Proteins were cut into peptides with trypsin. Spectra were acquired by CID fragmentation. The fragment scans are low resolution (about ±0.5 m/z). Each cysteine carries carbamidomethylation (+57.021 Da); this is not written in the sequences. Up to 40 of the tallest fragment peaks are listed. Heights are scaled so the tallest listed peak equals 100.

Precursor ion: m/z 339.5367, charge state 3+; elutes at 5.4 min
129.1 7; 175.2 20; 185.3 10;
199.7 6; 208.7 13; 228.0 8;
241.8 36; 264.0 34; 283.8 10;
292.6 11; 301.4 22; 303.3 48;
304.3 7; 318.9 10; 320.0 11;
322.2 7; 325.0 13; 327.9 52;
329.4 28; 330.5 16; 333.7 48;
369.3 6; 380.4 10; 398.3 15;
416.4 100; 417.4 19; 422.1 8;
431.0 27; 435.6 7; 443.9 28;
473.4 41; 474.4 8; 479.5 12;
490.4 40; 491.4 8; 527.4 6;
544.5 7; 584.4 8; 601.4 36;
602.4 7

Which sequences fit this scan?
RTASGQLKR
P(correct): 0.99

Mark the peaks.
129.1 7 a1; 175.2 20 y1; 185.3 10 n/a;
199.7 6 n/a; 208.7 13 b4 2+ or y3 2+; 228.0 8 n/a;
241.8 36 n/a; 264.0 34 n/a; 283.8 10 n/a;
292.6 11 n/a; 301.4 22 n/a; 303.3 48 y2;
304.3 7 n/a; 318.9 10 n/a; 320.0 11 n/a;
322.2 7 n/a; 325.0 13 n/a; 327.9 52 n/a;
329.4 28 b3; 330.5 16 n/a; 333.7 48 p-H2O 3+;
369.3 6 n/a; 380.4 10 y7 2+; 398.3 15 b4-H2O;
416.4 100 y3; 417.4 19 y3 iso1; 422.1 8 b8 2+ or y8-H2O 2+;
431.0 27 y8 2+; 435.6 7 n/a; 443.9 28 n/a;
473.4 41 b5; 474.4 8 b5 iso1; 479.5 12 n/a;
490.4 40 n/a; 491.4 8 n/a; 527.4 6 y4-NH3;
544.5 7 y4; 584.4 8 n/a; 601.4 36 y5 or b6;
602.4 7 n/a

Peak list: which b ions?
b3 and b5.

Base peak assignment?
That peak, m/z 416.4, is y3: the last 3 residues (LKR), charge 1+.